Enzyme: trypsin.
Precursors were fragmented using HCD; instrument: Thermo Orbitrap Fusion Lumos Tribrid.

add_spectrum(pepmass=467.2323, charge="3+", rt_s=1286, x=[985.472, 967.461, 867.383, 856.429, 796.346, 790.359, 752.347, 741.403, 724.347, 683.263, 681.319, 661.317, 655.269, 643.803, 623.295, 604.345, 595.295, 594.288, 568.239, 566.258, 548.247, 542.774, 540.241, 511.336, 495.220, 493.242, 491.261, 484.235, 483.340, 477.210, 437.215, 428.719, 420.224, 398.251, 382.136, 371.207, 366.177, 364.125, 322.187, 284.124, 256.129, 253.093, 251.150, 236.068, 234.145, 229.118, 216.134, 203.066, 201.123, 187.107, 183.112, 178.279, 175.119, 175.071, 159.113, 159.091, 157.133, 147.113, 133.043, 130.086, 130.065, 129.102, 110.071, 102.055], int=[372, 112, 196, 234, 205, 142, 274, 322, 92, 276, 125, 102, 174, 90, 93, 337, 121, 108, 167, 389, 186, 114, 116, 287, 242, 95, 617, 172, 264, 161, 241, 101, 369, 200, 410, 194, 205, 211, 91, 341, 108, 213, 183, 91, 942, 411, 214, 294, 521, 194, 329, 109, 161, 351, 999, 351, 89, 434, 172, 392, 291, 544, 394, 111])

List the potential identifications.
IDSVEDHLAWSK
Match probability: 0.99

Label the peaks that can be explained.
| m/z | ion |
|---|---|
| 102.055 | imm. E |
| 110.071 | imm. H |
| 129.102 | y1-H2O+ |
| 130.086 | y1-NH3+ |
| 147.113 | y1+ |
| 159.091 | imm. W |
| 159.113 | int SV-CO |
| 175.071 | int DS-CO |
| 187.107 | int SV |
| 201.123 | a2+ |
| 203.066 | int DS |
| 216.134 | y2-H2O+ |
| 229.118 | b2+ |
| 234.145 | y2+ |
| 251.150 | int HL |
| 253.093 | int DH |
| 322.187 | int HLA |
| 364.125 | int EDH-H2O |
| 366.177 | int DHL |
| 371.207 | y6++ |
| 382.136 | int EDH |
| 420.224 | y3+ |
| 428.719 | y7++ |
| 437.215 | int DHLA |
| 484.235 | y8-H2O++ |
| 491.261 | y4+ |
| 493.242 | y8++ |
| 495.220 | int EDHL |
| 542.774 | y9++ |
| 604.345 | y5+ |
| 643.803 | y11++ |
| 741.403 | y6+ |
| 796.346 | b7+ |
| 856.429 | y7+ |
| 967.461 | y8-H2O+ |
| 985.472 | y8+ |

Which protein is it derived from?
Peroxiredoxin-6 (PRDX6, P30041), residues 73 to 84.

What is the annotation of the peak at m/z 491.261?
That's y4+ at m/z 491.261, in other words the last 4 residues (AWSK), charge 1+.

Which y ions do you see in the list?
y1, y2, y3, y4, y5, y6, y7, y8, y9 and y11.

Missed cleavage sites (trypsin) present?
No missed cleavages.